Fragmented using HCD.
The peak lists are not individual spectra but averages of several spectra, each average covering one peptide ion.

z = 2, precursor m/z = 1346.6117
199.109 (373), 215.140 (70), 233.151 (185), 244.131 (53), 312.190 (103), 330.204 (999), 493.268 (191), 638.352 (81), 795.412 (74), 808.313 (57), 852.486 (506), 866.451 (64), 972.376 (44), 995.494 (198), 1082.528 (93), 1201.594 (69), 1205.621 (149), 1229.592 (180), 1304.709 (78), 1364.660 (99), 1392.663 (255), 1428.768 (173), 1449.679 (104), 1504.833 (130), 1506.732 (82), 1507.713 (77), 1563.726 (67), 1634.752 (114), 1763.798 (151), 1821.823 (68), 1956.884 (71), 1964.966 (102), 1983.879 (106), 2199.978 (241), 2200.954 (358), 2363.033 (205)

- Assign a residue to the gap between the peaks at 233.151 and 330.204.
  Between the peaks lies a gap of 97.053, matching proline (P), for which the residue mass is 97.053.

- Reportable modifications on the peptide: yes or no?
  No, none.

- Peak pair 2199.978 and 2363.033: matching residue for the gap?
  A residue mass of 163.063, that of tyrosine (Y), matches the observed gap of 163.055.

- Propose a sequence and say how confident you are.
  ADLNPQRAESFYGGGAEGYTDYPTL
Reliability: 99%

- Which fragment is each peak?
  - PT internal, 199.109
- y2-H2O, 215.140
- y2, 233.151
- y3-H2O, 312.190
- y3, 330.204
- y4, 493.268
- b7, 795.412
- b8, 866.451
- b9, 995.494
- b10, 1082.528
- a11, 1201.594
- b11, 1229.592
- a12, 1364.660
- b12, 1392.663
- b13, 1449.679
- b15, 1563.726
- b16, 1634.752
- b17, 1763.798
- b19, 1983.879
- b21, 2199.978
- b21 M+1, 2200.954
- b22, 2363.033